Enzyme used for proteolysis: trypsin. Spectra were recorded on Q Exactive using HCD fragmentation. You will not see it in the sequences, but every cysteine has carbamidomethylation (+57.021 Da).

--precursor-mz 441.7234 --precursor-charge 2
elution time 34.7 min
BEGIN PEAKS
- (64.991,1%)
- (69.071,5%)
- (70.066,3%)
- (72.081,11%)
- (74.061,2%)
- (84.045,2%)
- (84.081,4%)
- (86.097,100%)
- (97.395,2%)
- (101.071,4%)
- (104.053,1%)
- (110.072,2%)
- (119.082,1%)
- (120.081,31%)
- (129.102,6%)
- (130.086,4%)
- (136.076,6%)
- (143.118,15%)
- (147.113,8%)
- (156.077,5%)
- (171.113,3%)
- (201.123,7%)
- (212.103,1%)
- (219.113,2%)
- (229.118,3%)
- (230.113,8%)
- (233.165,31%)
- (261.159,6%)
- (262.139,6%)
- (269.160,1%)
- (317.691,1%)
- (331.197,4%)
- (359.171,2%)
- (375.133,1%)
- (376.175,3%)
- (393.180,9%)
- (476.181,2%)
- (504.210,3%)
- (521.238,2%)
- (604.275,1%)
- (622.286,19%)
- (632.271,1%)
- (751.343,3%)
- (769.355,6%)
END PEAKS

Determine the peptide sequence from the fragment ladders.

Precursor (2+) at m/z 441.7234: neutral mass 881.432 Da.

Stepping through the y ions from the C-terminus, beginning from water plus a proton (19.018):
y1 147.113: +128.095 = K
y2 262.139: +115.026 = D
y3 393.180: +131.041 = M
y4 521.238: +128.058 = Q
y5 622.286: +101.048 = T
y6 769.355: +147.069 = F
Remainder from the last y ion to MH+: 113.08 = L/I

The assignment is IFTQMDK, and calculation gives its mass as 881.432 Da. The steps do not tell L from I, so the letters chosen there are not shown by the ladders.

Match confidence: 0.99
Fragment ions:
ion	m/z
y1	147.113
y2	262.139
y3	393.180
y4	521.238
y5	622.286
y6	769.355
b2	261.159
y1-18	129.102
y1-17	130.086
y4-17	504.210
y6-18	751.343
y6-18^2	376.175
b5-17	604.275
a2	233.165
internal TQ-18	212.103
internal TQ	230.113
internal QMD	375.133
internal TQMD	476.181
imm T	74.061
imm Q-17	84.045
imm K-17	84.081
imm L/I	86.097
imm Q	101.071
imm M	104.053
imm F	120.081